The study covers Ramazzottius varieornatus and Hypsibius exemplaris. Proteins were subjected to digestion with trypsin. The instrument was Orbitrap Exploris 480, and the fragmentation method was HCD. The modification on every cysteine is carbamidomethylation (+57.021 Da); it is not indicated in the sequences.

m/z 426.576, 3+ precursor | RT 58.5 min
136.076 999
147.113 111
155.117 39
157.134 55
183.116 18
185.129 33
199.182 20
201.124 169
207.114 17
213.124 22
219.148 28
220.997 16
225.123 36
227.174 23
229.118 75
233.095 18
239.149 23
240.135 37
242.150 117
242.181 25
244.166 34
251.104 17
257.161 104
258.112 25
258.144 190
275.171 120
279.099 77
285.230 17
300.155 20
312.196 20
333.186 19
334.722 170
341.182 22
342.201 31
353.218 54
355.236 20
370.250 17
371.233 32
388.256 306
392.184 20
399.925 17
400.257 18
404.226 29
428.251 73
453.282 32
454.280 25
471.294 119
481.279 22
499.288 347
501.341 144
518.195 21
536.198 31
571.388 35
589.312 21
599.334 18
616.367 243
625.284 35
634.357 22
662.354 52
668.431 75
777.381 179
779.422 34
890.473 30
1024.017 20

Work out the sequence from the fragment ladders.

Neutral precursor mass: 1276.706 Da, from m/z 426.576 at charge 3+.

Reading from the C-terminal end, the y series starts at water plus a proton (19.018):
y1 147.113: +128.095 = K
y2 275.171: +128.058 = Q
y3 388.256: +113.085 = L/I
y4 501.341: +113.085 = L/I
y5 616.367: +115.026 = D
y6 779.422: +163.055 = Y
From: last y ion; to: whole peptide (MH+); difference: 498.29 = a gap, left open

From the N-terminus, the b series, with one proton (1.007) as its origin:
b(n) 371.233: +370.226 = a gap, left open
b(n) 428.251: +57.018 = G
b(n) 499.288: +71.037 = A
b(n) 662.354: +163.066 = Y
b(n) 777.381: +115.027 = D
b(n) 890.473: +113.092 = L/I
What is left from the last b ion to MH+ less water: 369.23 = a gap, left open

Partial sequence: [370.226]GAYDLLQK. Any L could be I.

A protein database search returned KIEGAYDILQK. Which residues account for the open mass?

The gap of 370.226 is KIE, calculated 370.222.
The whole peptide comes to 1276.703 Da, against 1276.706 measured.

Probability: 0.99
Peak assignments: 136.076 Imm-Y, 147.113 y1, 199.182 internal-IL-CO, 201.124 internal-DI-CO, 227.174 internal-IL, 229.118 internal-DI, 242.150 internal-LQ, 251.104 internal-YD-CO, 257.161 y2-H2O, 258.144 y2-NH3, 275.171 y2, 279.099 internal-YD, 300.155 internal-IEG, 342.201 internal-DIL, 353.218 b3-H2O, 355.236 internal-ILQ, 371.233 b3, 388.256 y3, 392.184 internal-YDI, 400.257 a4, 428.251 b4, 471.294 a5, 481.279 b5-H2O, 499.288 b5, 501.341 y4, 599.334 y5-NH3, 616.367 y5, 634.357 a6, 662.354 b6, 777.381 b7, 779.422 y6, 890.473 b8